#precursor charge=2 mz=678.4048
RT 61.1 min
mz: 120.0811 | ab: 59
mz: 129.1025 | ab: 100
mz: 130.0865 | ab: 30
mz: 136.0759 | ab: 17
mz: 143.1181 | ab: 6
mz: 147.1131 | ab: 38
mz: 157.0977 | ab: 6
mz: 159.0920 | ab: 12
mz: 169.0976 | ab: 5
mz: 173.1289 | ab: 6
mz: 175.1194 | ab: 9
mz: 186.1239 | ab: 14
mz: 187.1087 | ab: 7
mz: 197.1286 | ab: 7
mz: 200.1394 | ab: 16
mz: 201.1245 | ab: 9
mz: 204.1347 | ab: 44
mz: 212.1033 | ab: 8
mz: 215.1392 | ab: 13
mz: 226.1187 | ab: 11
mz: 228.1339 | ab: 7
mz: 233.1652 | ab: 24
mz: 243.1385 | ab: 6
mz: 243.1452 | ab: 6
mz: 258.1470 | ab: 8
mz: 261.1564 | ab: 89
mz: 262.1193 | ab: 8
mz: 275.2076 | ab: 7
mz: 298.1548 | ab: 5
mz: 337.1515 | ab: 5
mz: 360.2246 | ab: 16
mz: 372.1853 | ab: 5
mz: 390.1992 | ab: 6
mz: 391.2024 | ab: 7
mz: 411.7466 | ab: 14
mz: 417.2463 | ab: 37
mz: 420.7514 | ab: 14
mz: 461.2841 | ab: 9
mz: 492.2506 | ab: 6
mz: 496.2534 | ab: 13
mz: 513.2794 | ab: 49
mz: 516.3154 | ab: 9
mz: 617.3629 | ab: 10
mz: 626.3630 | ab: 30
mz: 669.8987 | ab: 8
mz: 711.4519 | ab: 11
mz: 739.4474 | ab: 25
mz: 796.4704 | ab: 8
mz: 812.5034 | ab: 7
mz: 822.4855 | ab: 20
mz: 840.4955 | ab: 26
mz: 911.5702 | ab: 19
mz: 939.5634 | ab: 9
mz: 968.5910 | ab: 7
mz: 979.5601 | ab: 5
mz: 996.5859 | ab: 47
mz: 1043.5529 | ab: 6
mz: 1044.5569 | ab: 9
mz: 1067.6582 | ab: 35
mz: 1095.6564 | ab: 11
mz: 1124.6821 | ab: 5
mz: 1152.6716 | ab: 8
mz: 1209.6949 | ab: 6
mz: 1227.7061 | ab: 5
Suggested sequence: RAGIDLITVGVGGK
Probability: 99%
Formula: C59H106N18O18; Precursor error: +1.3 ppm; Matched intensity: 76%; From protein: DJ-1 family protein (TDE_2500, Q73JT5); Residues: 26-39; Protein's organism: Treponema denticola
Ion assignments:
129.1025 y1-H2O
130.0865 y1-NH3
147.1131 y1
157.0977 int(VG)
173.1289 int(TV-CO)
186.1239 y2-H2O
187.1087 y2-NH3
197.1286 int(IT-H2O)
201.1245 int(TV)
204.1347 y2
215.1392 int(IT)
243.1452 y3-H2O
258.1470 int(TVG)
261.1564 y3
360.2246 y4
411.7466 b8-H2O^2
417.2463 y5
420.7514 b8^2
461.2841 b9-H2O^2
496.2534 b5-NH3
513.2794 b5
516.3154 y6
617.3629 y7
626.3630 b6
669.8987 precursor-NH3^2
711.4519 a7
739.4474 b7
812.5034 a8
822.4855 b8-H2O
840.4955 b8
911.5702 a9
939.5634 b9
968.5910 a10
979.5601 b10-NH3
996.5859 b10
1067.6582 a11
1095.6564 b11
1124.6821 a12
1152.6716 b12
1209.6949 b13

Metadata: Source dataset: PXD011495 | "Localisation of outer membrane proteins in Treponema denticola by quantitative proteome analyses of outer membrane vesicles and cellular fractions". organism=Treponema denticola ATCC 35405. Sample conditions: strain: ATCC 35405. The protease here was trypsin. The mass spectrometer used was Q Exactive, with HCD as the fragmentation method.